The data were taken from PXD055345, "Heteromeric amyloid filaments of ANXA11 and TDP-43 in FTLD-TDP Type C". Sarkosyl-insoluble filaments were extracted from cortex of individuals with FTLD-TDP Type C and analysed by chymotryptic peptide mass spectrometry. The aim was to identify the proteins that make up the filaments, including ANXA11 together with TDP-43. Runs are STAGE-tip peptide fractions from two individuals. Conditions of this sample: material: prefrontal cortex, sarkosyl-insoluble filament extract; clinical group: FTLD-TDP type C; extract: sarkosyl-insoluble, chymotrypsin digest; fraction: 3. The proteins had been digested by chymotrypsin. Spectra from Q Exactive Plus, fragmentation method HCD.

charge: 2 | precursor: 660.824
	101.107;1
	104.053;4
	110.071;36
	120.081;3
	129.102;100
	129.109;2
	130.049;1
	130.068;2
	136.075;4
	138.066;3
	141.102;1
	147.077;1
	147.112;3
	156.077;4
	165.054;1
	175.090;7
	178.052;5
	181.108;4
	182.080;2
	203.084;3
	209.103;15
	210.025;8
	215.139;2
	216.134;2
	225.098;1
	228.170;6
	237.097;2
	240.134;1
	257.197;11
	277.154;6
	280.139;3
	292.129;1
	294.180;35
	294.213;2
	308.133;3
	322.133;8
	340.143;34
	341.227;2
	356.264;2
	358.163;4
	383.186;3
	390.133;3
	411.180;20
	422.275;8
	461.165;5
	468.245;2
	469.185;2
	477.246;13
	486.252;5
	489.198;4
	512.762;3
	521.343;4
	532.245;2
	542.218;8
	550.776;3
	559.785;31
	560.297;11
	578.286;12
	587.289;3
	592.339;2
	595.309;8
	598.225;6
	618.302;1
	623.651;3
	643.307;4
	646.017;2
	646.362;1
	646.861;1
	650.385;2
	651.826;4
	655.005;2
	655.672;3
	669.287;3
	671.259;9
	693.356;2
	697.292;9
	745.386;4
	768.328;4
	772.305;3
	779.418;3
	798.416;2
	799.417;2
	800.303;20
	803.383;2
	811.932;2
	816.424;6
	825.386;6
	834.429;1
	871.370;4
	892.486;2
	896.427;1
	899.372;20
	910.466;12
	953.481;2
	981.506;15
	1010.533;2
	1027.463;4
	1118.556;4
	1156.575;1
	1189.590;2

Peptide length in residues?
The peptide has 11 residues.

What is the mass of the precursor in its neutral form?
That works out to 1319.633 Da: (m/z − 1.00728) × 2.

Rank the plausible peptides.
MAHAMEEVKKF
Posterior probability: 99%
Also possible: none in contention

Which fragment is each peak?
| m/z | ion |
|---|---|
| 110.071 | immonium H |
| 294.180 | y2 |
| 340.143 | b3 |
| 559.785 | y9²⁺ |
| 800.303 | b7 |
| 411.180 | b4 |
| 899.372 | b8 |
| 981.506 | y8 |
| 209.103 | internal AH |
| 578.286 | b10²⁺ |
| 910.466 | y7 |
| 257.197 | internal KK |
| 671.259 | b6 |
| 422.275 | y3 |
| 542.218 | b5 |
| 595.309 | y10²⁺ |
| 322.133 | b3-H2O |
| 175.090 | a2 |
| 277.154 | y2-NH3 |
| 228.170 | internal VK |
| 461.165 | internal AMEE |
| 486.252 | internal EEVK |
| 1027.463 | b9 |
| 651.826 | parent-H2O²⁺ |
| 489.198 | internal MEEV |
| 181.108 | internal AH-CO |
| 1118.556 | y9 |
| 521.343 | y4 |
| 104.053 | immonium M |
| 120.081 | immonium F |
| 550.776 | y9-H2O²⁺ |
| 383.186 | a4 |
| 390.133 | internal MEE |
| 280.139 | internal AHA |
| 772.305 | a7 |
| 203.084 | b2 |
| 779.418 | y6 |
| 650.385 | y5 |
| 1189.590 | y10 |
| 356.264 | internal VKK |
| 469.185 | internal HAME |
| 101.107 | immonium K |

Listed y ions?
y2, y3, y4, y5, y6, y7, y8, y9 and y10.

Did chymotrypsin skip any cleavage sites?
Zero missed sites.

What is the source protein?
KH domain-containing, RNA-binding, signal transduction-associated protein 1 (KHDRBS1, Q07666), residues 244 to 254.